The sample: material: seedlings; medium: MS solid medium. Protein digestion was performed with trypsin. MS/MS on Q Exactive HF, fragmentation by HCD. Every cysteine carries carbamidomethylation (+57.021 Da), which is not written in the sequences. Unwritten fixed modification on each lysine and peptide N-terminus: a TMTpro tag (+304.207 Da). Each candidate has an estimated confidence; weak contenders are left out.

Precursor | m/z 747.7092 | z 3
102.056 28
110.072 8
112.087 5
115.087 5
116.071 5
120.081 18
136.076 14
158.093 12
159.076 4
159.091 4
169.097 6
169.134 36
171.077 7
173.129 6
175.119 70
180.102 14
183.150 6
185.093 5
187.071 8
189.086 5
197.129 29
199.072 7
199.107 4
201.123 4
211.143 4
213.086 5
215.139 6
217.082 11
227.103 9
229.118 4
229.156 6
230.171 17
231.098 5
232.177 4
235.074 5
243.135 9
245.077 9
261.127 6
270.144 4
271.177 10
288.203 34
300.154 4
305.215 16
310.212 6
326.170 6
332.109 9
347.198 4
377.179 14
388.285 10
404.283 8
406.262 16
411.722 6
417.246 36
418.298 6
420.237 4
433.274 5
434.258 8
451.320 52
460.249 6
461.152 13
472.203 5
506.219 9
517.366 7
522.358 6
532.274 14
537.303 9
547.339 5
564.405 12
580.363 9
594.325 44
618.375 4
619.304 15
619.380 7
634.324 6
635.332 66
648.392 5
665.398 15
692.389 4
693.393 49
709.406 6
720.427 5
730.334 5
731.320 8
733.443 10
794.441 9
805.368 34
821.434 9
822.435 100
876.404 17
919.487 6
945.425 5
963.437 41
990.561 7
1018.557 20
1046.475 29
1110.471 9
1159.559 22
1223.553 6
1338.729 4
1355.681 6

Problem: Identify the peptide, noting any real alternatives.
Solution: TMGVEPVIM[Oxidation]SAGELESDR (99%)

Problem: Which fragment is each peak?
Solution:
imm(E): 102.056
imm(R-17): 112.087
y1-17: 158.093
y1: 175.119
internal-GEL: 300.154
tag ion: 305.215
internal-PVI: 310.212
internal-VEP: 326.170
internal-ESD: 332.109
y3: 377.179
b1: 406.262
y4: 506.219
b2: 537.303
b3: 594.325
y5: 619.304
a4: 665.398
b4: 693.393
y6-18: 730.334
y6-17: 731.320
a5: 794.441
y7: 805.368
b5: 822.435
y8: 876.404
b6: 919.487
y9-18: 945.425
y9: 963.437
a7: 990.561
b7: 1018.557
y10-64: 1046.475
y10: 1110.471
y11-64: 1159.559
y11: 1223.553
y13-64: 1355.681